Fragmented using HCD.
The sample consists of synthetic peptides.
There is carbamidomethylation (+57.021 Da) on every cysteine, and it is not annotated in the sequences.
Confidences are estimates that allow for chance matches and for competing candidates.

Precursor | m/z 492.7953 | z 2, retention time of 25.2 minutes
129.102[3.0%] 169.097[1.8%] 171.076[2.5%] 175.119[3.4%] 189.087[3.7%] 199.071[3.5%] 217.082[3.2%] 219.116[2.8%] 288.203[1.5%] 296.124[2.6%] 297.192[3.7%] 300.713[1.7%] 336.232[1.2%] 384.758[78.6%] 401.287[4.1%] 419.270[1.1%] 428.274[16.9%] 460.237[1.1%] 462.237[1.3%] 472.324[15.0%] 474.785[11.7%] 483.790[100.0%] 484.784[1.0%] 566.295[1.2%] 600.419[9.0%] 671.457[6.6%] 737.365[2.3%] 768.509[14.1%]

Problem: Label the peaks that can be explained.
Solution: 175.12 y1 | 288.20 y2 | 401.29 y3 | 472.32 y4 | 600.42 y5 | 300.71 y5++ | 671.46 y6 | 336.23 y6++ | 768.51 y7 | 384.76 y7++ | 428.27 y8++ | 217.08 b2 | 419.27 y8-H2O++ | 199.07 b2-H2O | 296.12 b3-H2O | 566.30 b6-H2O | 189.09 a2 | 483.79 p-H2O++ | 169.10 internal PA | 297.19 internal PAK

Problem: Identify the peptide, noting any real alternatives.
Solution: ESPAKALLR
Estimated probability: 0.99
Runners-up: nothing close

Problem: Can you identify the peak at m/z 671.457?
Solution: What appears at m/z 671.457 is y6, namely the last 6 residues (AKALLR), charge 1+.